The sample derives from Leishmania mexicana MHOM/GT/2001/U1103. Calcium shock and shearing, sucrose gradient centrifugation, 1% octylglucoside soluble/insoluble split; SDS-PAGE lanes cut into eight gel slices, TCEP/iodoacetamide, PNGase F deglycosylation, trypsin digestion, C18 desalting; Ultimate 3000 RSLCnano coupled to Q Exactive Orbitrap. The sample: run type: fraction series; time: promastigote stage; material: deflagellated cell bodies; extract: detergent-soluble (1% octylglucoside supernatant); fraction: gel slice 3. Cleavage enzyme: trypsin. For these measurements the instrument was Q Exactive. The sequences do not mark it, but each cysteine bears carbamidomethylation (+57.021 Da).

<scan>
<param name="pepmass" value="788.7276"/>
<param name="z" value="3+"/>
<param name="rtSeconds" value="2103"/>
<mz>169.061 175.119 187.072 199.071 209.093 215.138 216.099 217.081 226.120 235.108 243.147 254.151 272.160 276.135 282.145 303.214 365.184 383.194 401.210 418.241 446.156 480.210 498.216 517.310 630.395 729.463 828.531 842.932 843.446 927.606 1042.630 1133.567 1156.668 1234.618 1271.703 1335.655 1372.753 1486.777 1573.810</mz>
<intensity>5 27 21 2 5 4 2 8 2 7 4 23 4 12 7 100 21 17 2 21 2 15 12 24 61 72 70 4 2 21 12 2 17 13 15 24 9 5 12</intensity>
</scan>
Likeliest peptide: EGITDFQSNTDNDVVVLVDKR
Estimated confidence: high
Elemental formula: C100H162N28O38
Precursor mass error: +0.2 ppm
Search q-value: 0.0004
Species: Leishmania mexicana
Identified fragments:
169.06 b2-H2O
175.12 y1
187.07 b2
199.07 internal-TD-H2O
215.14 internal-IT
216.10 internal-QS
217.08 internal-TD
272.16 a3
276.14 internal-FQ
282.15 b3-H2O
303.21 y2
383.19 b4-H2O
401.21 b4
418.24 y3
498.22 b5-H2O
517.31 y4
630.40 y5
729.46 y6
828.53 y7
842.93 y15-NH3²⁺
927.61 y8
1042.63 y9
1156.67 y10
1271.70 y11
1372.75 y12
1486.78 y13
1573.81 y14